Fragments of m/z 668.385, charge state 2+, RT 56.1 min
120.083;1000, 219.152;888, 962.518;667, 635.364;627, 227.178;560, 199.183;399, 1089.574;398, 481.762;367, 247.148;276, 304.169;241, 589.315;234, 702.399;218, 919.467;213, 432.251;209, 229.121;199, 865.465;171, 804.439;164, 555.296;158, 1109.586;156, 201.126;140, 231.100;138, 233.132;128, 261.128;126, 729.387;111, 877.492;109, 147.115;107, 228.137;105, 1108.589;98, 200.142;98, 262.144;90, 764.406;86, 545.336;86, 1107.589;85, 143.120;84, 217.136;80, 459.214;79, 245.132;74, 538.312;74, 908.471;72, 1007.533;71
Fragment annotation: F immonium 120.083, y8 962.518, b2 227.178, a2 199.183, y8^2+ 481.762, y5 589.315, y6 702.399, y7 865.465, y9^2+ 555.296, y9 1109.586, LS internal 201.126, PY-CO internal 233.132, PY internal 261.128, FP-CO internal 217.136, FP internal 245.132
Assignment: LLFPYLSQAQR - 0.99
Chemical formula: C63H98N16O16
Cleavages seen: 5 of 10
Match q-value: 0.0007
Protein match: YqgU-like 6-bladed beta-propeller domain-containing protein (RAK27_06250, A0AAW9JRM1)
Species: Carnobacterium maltaromaticum
Stretches of unproven order: S7-R11
Probable co-eluting peptide: FVGLDGAMIGIDK, charge 2, m/z 668.36; its peaks: y1 147.115, b2 247.148, y2 262.144, b3 304.169, y4 432.251, y5 545.336, y8 804.439, y9 919.467, y11 1089.574

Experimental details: Conditions of this sample: material: bacterial cells; medium: meat simulation medium; time: exponential growth phase. Proteins were digested with trypsin. These are HCD spectra acquired on Q Exactive HF-X.